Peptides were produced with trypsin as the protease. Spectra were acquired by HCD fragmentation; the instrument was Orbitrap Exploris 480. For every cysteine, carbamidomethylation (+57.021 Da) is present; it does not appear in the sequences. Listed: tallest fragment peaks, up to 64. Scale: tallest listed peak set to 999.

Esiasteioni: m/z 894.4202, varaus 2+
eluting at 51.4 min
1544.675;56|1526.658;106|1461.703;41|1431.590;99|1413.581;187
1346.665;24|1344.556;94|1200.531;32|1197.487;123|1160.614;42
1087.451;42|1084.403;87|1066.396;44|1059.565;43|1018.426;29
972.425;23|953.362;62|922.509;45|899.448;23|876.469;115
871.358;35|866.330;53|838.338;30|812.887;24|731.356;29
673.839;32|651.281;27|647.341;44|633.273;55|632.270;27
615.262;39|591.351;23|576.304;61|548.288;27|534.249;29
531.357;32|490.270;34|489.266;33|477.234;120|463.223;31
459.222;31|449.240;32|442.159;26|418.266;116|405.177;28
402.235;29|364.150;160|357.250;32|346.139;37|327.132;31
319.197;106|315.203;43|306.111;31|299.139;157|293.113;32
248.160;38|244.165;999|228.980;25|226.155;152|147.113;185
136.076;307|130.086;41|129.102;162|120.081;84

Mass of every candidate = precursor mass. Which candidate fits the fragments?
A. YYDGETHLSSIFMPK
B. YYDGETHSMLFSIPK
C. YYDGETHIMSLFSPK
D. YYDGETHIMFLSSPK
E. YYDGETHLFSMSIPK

Candidate B. Tally of matched b and y ions: 14 for A, 21 for B, 16 for C, 14 for D and 17 for E.

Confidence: 0.99
Assignments: y1 = 147.113, y2 = 244.165, y3 = 357.250, y5 = 591.351, y8 = 922.509, y9 = 1059.565, y10 = 1160.614, y12 = 1346.665, y12++ = 673.839, y13 = 1461.703, y13++ = 731.356, y14++ = 812.887, b2 = 327.132, b3 = 442.159, b7 = 866.330, b8 = 953.362, b9 = 1084.403, b10 = 1197.487, b11 = 1344.556, b12 = 1431.590, b13 = 1544.675, y1-H2O = 129.102, y1-NH3 = 130.086, y2-H2O = 226.155, b9-H2O = 1066.396, b12-H2O = 1413.581, b13-H2O = 1526.658, a2 = 299.139, a7 = 838.338, Imm-F = 120.081, Imm-Y = 136.076